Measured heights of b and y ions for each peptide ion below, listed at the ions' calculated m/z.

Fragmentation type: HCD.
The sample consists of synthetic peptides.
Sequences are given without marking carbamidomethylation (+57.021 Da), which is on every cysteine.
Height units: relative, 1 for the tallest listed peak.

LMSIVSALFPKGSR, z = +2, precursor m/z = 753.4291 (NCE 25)
- 175.1190[0.15] (y1)
- 245.1318[0.14] (b2)
- 319.1725[0.06] (y3)
- 332.1638[0.19] (b3)
- 445.2479[0.17] (b4)
- 481.7745[0.05] (y9 2+)
- 531.3087[0.20] (y10 2+)
- 544.3202[0.55] (y5)
- 587.8508[0.15] (y11 2+)
- 631.3668[0.53] (y12 2+)
- 691.3886[0.61] (y6)
- 696.8870[0.18] (y13 2+)
- 804.4727[0.35] (y7)
- 875.5098[0.34] (y8)
- 962.5380[1.00] (b9)
- 1061.6102[0.51] (y10)
- 1261.7263[0.22] (y12)

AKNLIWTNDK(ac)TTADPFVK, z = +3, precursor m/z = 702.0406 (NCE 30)
- 147.1128[0.14] (y1)
- 197.1284[0.01] (y3 2+)
- 200.1394[0.15] (b2)
- 246.1812[0.11] (y2)
- 314.1823[0.06] (b3)
- 389.2107[0.01] (y7 2+)
- 393.2496[0.02] (y3)
- 427.2664[0.15] (b4)
- 490.3024[1.00] (y4)
- 524.7873[0.02] (y9 2+)
- 540.3504[0.34] (b5)
- 605.3293[0.21] (y5)
- 639.3223[0.02] (y11 2+)
- 676.3665[0.25] (y6)
- 689.8461[0.02] (y12 2+)
- 726.4297[0.13] (b6)
- 777.4141[0.54] (y7)
- 782.8857[0.08] (y13 2+)
- 827.4774[0.05] (b7)
- 878.4618[0.63] (y8)
- 1048.5674[0.10] (y9)
- 1056.5472[0.09] (b9)
- 1163.5942[0.07] (y10)
- 1226.6528[0.02] (b10)
- 1277.6372[0.05] (y11)
- 1378.6849[0.02] (y12)

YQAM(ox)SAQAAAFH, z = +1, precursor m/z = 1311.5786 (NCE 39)
- 156.0768[1.00] (y1)
- 292.1292[0.60] (b2)
- 303.1452[0.47] (y2)
- 363.1663[0.47] (b3)
- 374.1823[0.18] (y3)
- 445.2194[0.15] (y4)
- 510.2017[0.06] (b4)
- 516.2565[0.09] (y5)
- 597.2337[0.02] (b5)
- 668.2708[0.05] (b6)
- 715.3522[0.05] (y7)
- 802.3842[0.02] (y8)

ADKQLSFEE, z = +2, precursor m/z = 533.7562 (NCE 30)
- 148.0604[1.00] (y1)
- 187.0713[0.11] (b2)
- 277.1030[0.25] (y2)
- 315.1663[0.08] (b3)
- 322.1741[0.01] (b6 2+)
- 395.7083[0.03] (b7 2+)
- 424.1714[0.12] (y3)
- 443.2249[0.17] (b4)
- 460.2296[0.04] (b8 2+)
- 511.2035[0.07] (y4)
- 556.3090[0.34] (b5)
- 624.2875[0.04] (y5)
- 643.3409[0.24] (b6)
- 790.4094[0.26] (b7)
- 880.4411[0.16] (y7)
- 919.4520[0.15] (b8)
- 995.4680[0.06] (y8)

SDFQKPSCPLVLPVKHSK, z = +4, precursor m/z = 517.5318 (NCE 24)
- 147.1128[0.04] (y1)
- 203.0663[0.33] (b2)
- 348.2136[0.09] (y6 2+)
- 350.1347[0.04] (b3)
- 373.2412[0.13] (y10 3+)
- 404.7556[0.04] (y7 2+)
- 454.2898[0.04] (y8 2+)
- 475.7055[0.04] (b8 2+)
- 478.1932[0.02] (b4)
- 487.9464[0.02] (y13 3+)
- 510.8318[0.02] (y9 2+)
- 530.6447[0.17] (y14 3+)
- 559.3582[0.61] (y10 2+)
- 573.3309[0.15] (y15 3+)
- 580.7739[0.02] (b10 2+)
- 622.3537[1.00] (y16 3+)
- 660.6960[0.17] (y17 3+)
- 695.4199[0.20] (y6)
- 731.4160[0.17] (y13 2+)
- 795.4634[0.07] (y14 2+)
- 808.5040[0.04] (y7)
- 907.5724[0.02] (y8)
- 950.4036[0.02] (b8)

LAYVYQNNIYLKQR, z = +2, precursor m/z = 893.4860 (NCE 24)
- 175.1190[0.10] (y1)
- 303.1775[0.32] (y2)
- 348.1918[0.71] (b3)
- 431.2725[0.32] (y3)
- 447.2602[0.42] (b4)
- 544.3566[0.30] (y4)
- 588.8278[0.06] (y9 2+)
- 610.3235[0.17] (b5)
- 670.3595[0.49] (y10 2+)
- 707.4199[0.34] (y5)
- 719.8937[0.57] (y11 2+)
- 801.4254[1.00] (y12 2+)
- 820.5040[0.15] (y6)
- 836.9439[0.17] (y13 2+)
- 934.5469[0.22] (y7)
- 966.4680[0.06] (b8)
- 1048.5898[0.61] (y8)
- 1079.5520[0.18] (b9)
- 1176.6484[0.64] (y9)
- 1339.7117[0.68] (y10)
- 1355.6995[0.07] (b11)

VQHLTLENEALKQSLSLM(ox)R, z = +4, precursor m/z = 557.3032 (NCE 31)
- 175.1190[0.25] (y1)
- 218.1228[0.03] (y3 2+)
- 228.1343[0.13] (b2)
- 261.6389[0.08] (y4 2+)
- 290.1661[0.03] (b5 2+)
- 322.1544[0.16] (y2)
- 365.1932[0.25] (b3)
- 411.2294[0.05] (b7 2+)
- 435.2384[0.23] (y3)
- 468.2509[0.04] (b8 2+)
- 478.2773[0.20] (b4)
- 489.7737[0.16] (y8 2+)
- 522.2704[1.00] (y4)
- 532.7722[0.05] (b9 2+)
- 546.3157[0.19] (y9 2+)
- 568.2908[0.03] (b10 2+)
- 579.3250[0.34] (b5)
- 581.8343[0.31] (y10 2+)
- 635.3545[0.11] (y5)
- 646.3556[0.20] (y11 2+)
- 692.4090[0.20] (b6)
- 703.3770[0.31] (y12 2+)
- 722.3865[0.43] (y6)
- 767.8983[0.12] (y13 2+)
- 796.4255[0.18] (b14 2+)
- 821.4516[0.24] (b7)
- 850.4451[0.28] (y7)
- 935.4945[0.10] (b8)
- 978.5401[0.12] (y8)
- 1248.6583[0.05] (b11)

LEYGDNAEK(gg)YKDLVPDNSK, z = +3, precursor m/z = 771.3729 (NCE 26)
- 147.1128[0.02] (y1)
- 234.1448[0.02] (y2)
- 243.1339[0.53] (b2)
- 348.1878[0.07] (y3)
- 406.1973[0.05] (b3)
- 463.2147[0.02] (y4)
- 508.2746[0.03] (y9 2+)
- 560.2675[0.50] (y5)
- 578.2457[0.02] (b5)
- 589.8062[0.02] (y10 2+)
- 659.3359[0.07] (y6)
- 710.8752[0.04] (y11 2+)
- 763.3257[0.02] (b7)
- 775.3965[0.07] (y12 2+)
- 810.9150[0.07] (y13 2+)
- 867.9365[0.10] (y14 2+)
- 876.9256[0.05] (b14 2+)
- 887.4469[0.09] (y8)
- 892.3683[0.04] (b8)
- 925.4500[0.11] (y15 2+)
- 953.9607[0.54] (y16 2+)
- 1015.5419[0.03] (y9)
- 1035.4923[1.00] (y17 2+)
- 1100.0137[0.12] (y18 2+)
- 1134.5062[0.01] (b9)
- 1178.6052[0.03] (y10)
- 1297.5696[0.02] (b10)
- 1420.7430[0.02] (y11)

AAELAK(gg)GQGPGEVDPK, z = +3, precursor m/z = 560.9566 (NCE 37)
- 143.0815[0.35] (b2)
- 147.1128[0.10] (y1)
- 244.1656[1.00] (y2)
- 272.1241[0.23] (b3)
- 359.1925[0.06] (y3)
- 385.2082[0.05] (b4)
- 456.2453[0.02] (b5)
- 458.2609[0.05] (y4)
- 587.3035[0.03] (y5)
- 613.3122[0.02] (y11 2+)
- 644.3250[0.08] (y6)
- 648.8307[0.01] (y12 2+)
- 698.3832[0.02] (b6)
- 741.3777[0.12] (y7)
- 798.3992[0.19] (y8)
- 926.4578[0.02] (y9)
- 983.4792[0.18] (y10)

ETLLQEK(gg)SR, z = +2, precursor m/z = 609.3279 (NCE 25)
- 175.1190[0.09] (y1)
- 231.0975[0.13] (b2)
- 262.1510[0.16] (y2)
- 344.1816[0.30] (b3)
- 381.1987[0.07] (y5 2+)
- 437.7407[0.17] (y6 2+)
- 457.2657[0.11] (b4)
- 494.2827[0.28] (y7 2+)
- 504.2889[0.19] (y3)
- 544.8066[0.06] (y8 2+)
- 585.3243[0.08] (b5)
- 633.3315[0.61] (y4)
- 761.3900[1.00] (y5)
- 874.4741[0.58] (y6)
- 956.5048[0.09] (b7)
- 987.5582[0.20] (y7)